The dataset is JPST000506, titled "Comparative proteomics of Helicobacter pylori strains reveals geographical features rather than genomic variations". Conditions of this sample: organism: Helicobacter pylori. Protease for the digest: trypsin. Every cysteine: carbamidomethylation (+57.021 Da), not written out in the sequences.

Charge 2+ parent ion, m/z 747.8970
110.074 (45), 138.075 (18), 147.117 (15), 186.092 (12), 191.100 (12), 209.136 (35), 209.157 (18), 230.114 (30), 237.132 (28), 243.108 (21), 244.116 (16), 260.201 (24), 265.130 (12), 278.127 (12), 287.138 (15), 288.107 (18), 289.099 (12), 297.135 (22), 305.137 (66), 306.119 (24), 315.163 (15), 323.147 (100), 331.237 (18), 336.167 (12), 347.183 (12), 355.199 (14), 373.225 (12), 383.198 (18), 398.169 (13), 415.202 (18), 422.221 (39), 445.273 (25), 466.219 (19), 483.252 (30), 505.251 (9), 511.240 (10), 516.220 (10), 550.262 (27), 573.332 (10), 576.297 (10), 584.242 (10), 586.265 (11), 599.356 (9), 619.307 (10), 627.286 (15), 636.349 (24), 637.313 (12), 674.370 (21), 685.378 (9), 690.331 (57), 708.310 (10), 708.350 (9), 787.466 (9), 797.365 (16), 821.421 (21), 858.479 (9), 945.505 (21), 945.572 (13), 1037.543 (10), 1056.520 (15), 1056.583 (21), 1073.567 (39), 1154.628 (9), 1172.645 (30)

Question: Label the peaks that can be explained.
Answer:
323.147: b3
305.137: b3-H2O
690.331: b7-H2O
422.221: b4
1172.645: y11
445.273: y4
260.201: y2
306.119: b3-NH3
674.370: y6
821.421: b8
1056.583: y10-NH3
331.237: y3
637.313: b6
573.332: y5
619.307: b6-H2O
708.350: b7
787.466: y7

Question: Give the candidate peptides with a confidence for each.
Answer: NAHVQSALTQNALK
Confidence: near certain, 99%

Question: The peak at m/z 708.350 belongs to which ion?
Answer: The peak at m/z 708.350 comes from b7, that is, the first 7 residues (NAHVQSA), charge 1+.